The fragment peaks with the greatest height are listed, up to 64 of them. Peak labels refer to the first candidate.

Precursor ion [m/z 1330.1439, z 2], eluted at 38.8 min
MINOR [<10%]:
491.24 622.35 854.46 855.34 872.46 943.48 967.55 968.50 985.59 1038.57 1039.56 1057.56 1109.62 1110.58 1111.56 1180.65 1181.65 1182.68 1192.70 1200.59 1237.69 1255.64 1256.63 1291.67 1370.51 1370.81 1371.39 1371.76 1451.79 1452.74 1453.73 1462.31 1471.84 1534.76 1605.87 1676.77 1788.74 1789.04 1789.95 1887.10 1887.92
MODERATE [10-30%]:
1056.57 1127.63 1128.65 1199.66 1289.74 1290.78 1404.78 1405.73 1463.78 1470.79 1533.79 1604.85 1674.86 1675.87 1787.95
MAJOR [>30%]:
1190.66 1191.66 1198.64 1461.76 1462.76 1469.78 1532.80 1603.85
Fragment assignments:
491.24	y5+
622.35	y6+
854.46	b8-H2O+
855.34	b8-NH3+
872.46	b8+
967.55	b9-H2O+
968.50	b9-NH3+
985.59	b9+
1038.57	b10-H2O+
1056.57	b10+
1057.56	b10+ iso1
1109.62	b11-H2O+
1127.63	b11+
1128.65	b11+ iso1
1180.65	b12-H2O+
1190.66	y11+
1191.66	y11+ iso1
1198.64	b12+
1199.66	b12+ iso1
1237.69	b13-H2O+
1255.64	b13+
1256.63	b13+ iso1
1289.74	y12+
1290.78	y12+ iso1
1370.81	b14+
1404.78	y13+
1405.73	y13+ iso1
1451.79	b15-H2O+
1452.74	b15-NH3+
1453.73	b15-NH3+ iso1
1461.76	y14+
1469.78	b15+
1470.79	b15+ iso1
1532.80	y15+
1533.79	y15+ iso1
1603.85	y16+
1604.85	y16+ iso1
1674.86	y17+
1675.87	y17+ iso1
1787.95	y18+
1887.10	y19+
1887.92	y19+ iso1
Peptide: TNDEAEIVLAAAGDVPTQEIMAASDK (confidence 0.90)
PTMs: none | Elemental formula: C111H183N29O44S | Calculated mass: 2658.2694 Da | Precursor error: +1.4 ppm | Cleavages seen: 11 of 25 | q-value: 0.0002 | Protein match: Fructose-6-phosphate phosphoketolase (Blon_1722, B7GSW8) | Protein positions: 636-661

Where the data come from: Species listed for the study: Bifidobacterium longum subsp. infantis and Bifidobacterium longum subsp. infantis ATCC 15697 = JCM 1222 = DSM 20088. Sample conditions: strain: ATCC 15697 (UMA 272); material: cells; medium: modified MRS with L-cysteine 0.03% only; time: mid-exponential phase. Digestion of the proteins employed trypsin. The mass spectrometer used for acquisition was Orbitrap Fusion. Expect fragment mass errors of up to 0.5 m/z.